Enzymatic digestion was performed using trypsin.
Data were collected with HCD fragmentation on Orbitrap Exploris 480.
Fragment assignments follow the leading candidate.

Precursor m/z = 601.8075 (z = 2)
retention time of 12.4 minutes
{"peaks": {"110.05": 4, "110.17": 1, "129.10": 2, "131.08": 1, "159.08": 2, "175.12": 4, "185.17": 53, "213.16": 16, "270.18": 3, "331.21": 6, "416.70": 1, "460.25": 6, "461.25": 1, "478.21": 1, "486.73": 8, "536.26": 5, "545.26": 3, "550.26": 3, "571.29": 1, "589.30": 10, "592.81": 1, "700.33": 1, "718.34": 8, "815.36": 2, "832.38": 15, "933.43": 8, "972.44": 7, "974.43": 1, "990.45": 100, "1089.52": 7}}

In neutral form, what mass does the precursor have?
That works out to 1201.600 Da: (m/z − 1.00728) × 2.

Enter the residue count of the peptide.
Its length is 11 residues.

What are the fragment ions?
175.12 -> y1 +R; 331.21 -> y3 +GV; 460.25 -> y4 +E; 589.30 -> y5 +E; 718.34 -> y6 +E; 832.38 -> y7 +N; 416.70 -> y7²⁺; 933.43 -> y8 +T; 990.45 -> y9 +G; 1089.52 -> y10 +V; 545.26 -> y10²⁺; 213.16 -> b2 +LV; 270.18 -> b3 +G; 571.29 -> y5-H2O; 700.33 -> y6-H2O; 815.36 -> y7-NH3; 972.44 -> y9-H2O; 486.73 -> y9-H2O²⁺; 536.26 -> y10-H2O²⁺; 185.17 -> a2; 592.81 -> precursor-H2O²⁺; 131.08 -> int GT-CO; 159.08 -> int GT

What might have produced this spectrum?
LVGTNEEEGVR
Confidence: almost certain

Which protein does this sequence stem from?
Succinate--CoA ligase [ADP-forming] subunit beta (sucC, A0A1M6BK30, Desulfofundulus thermosubterraneus), residues 333 to 343.

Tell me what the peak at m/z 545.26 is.
The ion at m/z 545.26 is y10²⁺, corresponding to the last 10 residues (VGTNEEEGVR), charge 2+.

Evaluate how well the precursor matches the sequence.
Theoretical m/z = 601.8042, thus error = +5.5 ppm.

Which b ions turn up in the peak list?
b2 and b3.